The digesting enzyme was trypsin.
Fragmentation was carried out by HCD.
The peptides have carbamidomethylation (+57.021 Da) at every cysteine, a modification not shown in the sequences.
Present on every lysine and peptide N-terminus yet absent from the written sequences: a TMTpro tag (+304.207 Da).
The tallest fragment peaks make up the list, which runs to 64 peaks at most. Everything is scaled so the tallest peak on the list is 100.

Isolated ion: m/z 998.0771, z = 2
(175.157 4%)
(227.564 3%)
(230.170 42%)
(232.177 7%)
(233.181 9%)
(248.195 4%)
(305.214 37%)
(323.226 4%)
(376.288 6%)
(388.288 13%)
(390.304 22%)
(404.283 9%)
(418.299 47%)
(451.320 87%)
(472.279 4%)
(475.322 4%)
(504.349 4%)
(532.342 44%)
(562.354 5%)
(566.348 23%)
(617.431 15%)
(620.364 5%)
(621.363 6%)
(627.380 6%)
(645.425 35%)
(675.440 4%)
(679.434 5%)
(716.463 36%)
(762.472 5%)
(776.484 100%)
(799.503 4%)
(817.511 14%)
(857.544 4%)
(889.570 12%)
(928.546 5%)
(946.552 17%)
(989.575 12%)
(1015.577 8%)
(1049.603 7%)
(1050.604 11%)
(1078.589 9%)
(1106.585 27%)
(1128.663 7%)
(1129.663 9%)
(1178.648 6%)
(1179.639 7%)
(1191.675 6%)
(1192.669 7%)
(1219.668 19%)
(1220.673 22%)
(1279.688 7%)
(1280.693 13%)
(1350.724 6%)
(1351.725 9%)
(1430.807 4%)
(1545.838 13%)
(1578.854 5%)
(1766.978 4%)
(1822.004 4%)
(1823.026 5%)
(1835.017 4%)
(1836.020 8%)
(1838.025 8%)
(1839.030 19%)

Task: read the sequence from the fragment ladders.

With a charge of 2+, the precursor at m/z 998.0771 amounts to 1994.140 Da as a neutral molecule.

y series, read from the C-terminus, starting from water plus a proton (19.018):
y1 451.320: +432.302 = K(+304.21)
y2 566.348: +115.028 = D
y3 679.434: +113.086 = L/I
y4 776.484: +97.050 = P
y5 889.570: +113.086 = L/I
y6 1049.603: +160.033 = C(+57.02)
y7 1178.648: +129.045 = E
y8 1279.688: +101.040 = T
y9 1350.724: +71.036 = A
MH+ - last y ion: 644.42 = residues not identified by this step

b series, N-terminal residue first, counted from a proton (1.007):
b1 418.299: +417.292 = L/I with the terminal +304.21
b2 532.342: +114.043 = N
b3 645.425: +113.083 = L/I
b4 716.463: +71.038 = A
b5 817.511: +101.048 = T
b6 946.552: +129.041 = E
b7 1106.585: +160.033 = C(+57.02)
b8 1219.668: +113.083 = L/I

Result: LNLATECLPLDK, 1994.137 Da (calculated). The steps do not tell L from I, so the letters chosen there are not shown by the ladders.

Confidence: almost certain, 99%
Fragment matches: 776.484 y4, 451.320 y1, 418.299 b1, 532.342 b2, 305.214 cleaved tag, 716.463 b4, 645.425 b3, 1106.585 b7, 566.348 y2, 390.304 a1, 1220.673 b8 iso1, 1219.668 b8, 946.552 b6, 617.431 a3, 817.511 b5, 889.570 y5, 1351.725 y9 iso1, 1078.589 a7, 1049.603 y6, 1279.688 y8, 1192.669 a8 iso1, 1350.724 y9, 1178.648 y7, 1191.675 a8, 928.546 b6-H2O, 679.434 y3, 799.503 b5-H2O, 504.349 a2